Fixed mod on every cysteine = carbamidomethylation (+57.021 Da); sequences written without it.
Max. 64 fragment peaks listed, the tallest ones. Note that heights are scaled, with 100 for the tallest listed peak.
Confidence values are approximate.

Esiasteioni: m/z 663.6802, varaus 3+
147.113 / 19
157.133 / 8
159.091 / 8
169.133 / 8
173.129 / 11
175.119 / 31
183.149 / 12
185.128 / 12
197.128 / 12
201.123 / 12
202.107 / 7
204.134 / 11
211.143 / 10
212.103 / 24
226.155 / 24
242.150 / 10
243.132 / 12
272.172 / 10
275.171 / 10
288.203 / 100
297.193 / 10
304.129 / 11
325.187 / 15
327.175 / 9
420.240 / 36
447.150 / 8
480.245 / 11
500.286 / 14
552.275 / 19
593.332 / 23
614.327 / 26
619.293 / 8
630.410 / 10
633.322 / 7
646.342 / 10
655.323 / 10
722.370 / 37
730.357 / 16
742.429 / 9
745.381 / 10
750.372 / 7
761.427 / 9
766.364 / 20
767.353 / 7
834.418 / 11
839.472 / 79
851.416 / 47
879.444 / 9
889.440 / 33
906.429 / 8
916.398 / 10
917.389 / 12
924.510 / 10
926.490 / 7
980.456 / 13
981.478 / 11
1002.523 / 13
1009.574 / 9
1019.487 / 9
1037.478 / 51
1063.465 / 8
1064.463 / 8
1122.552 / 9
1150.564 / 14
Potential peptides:
* [Delta:H(2)C(2)]-PLENLEEEGLPKNPDLR (confidence 80%)
Precursor neutral mass: 1988.019 Da
Peak annotations:
175.119: y1
288.203: y2
500.286: y4
614.327: y5
742.429: y6
839.472: y7
420.240: y7++
1009.574: y9
480.245: b4
593.332: b5
722.370: b6
851.416: b7
980.456: b8
1037.478: b9
1150.564: b10
745.381: b13++
183.149: internal LP-CO
211.143: internal LP
212.103: internal NP
226.155: internal PK
243.132: internal LE
552.275: internal PKNPD

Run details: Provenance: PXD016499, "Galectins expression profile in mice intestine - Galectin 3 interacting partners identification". Organism: Mus musculus. Conditions of this sample: strain: C57BL/6; material: jejunum enterocytes. The digest was prepared with trypsin. The fragmentation method was HCD.